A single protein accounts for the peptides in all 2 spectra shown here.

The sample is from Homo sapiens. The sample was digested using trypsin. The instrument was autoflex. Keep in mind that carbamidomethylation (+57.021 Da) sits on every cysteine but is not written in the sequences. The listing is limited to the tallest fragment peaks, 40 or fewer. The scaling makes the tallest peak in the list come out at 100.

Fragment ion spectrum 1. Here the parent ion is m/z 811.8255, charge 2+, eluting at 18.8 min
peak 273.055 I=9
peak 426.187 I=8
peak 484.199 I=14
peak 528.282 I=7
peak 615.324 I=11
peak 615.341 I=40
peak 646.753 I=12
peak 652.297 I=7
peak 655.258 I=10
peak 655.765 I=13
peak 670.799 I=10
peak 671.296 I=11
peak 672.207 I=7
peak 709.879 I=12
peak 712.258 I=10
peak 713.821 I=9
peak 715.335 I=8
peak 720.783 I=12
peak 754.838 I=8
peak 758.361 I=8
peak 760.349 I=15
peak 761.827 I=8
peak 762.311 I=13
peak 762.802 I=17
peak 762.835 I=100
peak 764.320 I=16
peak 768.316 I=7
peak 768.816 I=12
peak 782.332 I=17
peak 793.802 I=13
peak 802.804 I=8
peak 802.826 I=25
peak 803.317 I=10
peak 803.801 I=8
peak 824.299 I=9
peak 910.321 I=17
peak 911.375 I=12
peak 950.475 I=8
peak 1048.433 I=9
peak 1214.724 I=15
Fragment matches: 615.341 = y5; 646.753 = y10-NH3 2+; 655.258 = y10 2+; 655.765 = y10 2+ M+1; 670.799 = y11-H3PO4 2+; 671.296 = y11-H3PO4 2+ M+1; 712.258 = b6; 762.835 = p-H3PO4 2+; 764.320 = y6-H2O; 768.316 = y12 2+; 768.816 = y12 2+ M+1; 782.332 = y6; 802.826 = p-H2O 2+; 803.317 = p-NH3 2+; 910.321 = b8-H3PO4; 911.375 = y7; 950.475 = y8-H3PO4; 1048.433 = y8
Suggested sequence: SPECTHES(ph)PLETR
Chance of being right: 99%

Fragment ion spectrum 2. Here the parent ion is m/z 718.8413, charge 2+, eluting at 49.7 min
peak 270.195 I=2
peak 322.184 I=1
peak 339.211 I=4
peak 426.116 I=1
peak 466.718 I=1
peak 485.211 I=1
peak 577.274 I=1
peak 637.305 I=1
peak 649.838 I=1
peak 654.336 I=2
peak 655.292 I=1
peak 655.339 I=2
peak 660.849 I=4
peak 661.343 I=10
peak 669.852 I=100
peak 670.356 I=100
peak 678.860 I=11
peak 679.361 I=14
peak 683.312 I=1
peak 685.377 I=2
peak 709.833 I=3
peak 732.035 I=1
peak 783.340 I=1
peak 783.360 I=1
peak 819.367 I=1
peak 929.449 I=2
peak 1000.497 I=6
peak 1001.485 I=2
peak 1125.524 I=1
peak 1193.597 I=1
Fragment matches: 270.195 = b2; 322.184 = y2; 339.211 = b3-H3PO4; 637.305 = y5-NH3; 654.336 = y5; 655.292 = b5; 669.852 = p-H3PO4 2+; 670.356 = p-H3PO4 2+ M+1; 685.377 = b6-H3PO4; 709.833 = p-H2O 2+; 783.360 = b6; 929.449 = y7; 1000.497 = y8
Suggested sequence: RLS(ph)AFQQGFFR
Chance of being right: 99%

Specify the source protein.
Potassium-transporting ATPase alpha chain 1 (ATP4A, P20648).

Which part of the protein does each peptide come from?
SPECTHESPLETR (239-251), RLSAFQQGFFR (952-962).

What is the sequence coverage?
Coverage: 24 of 1035 residues, 2%.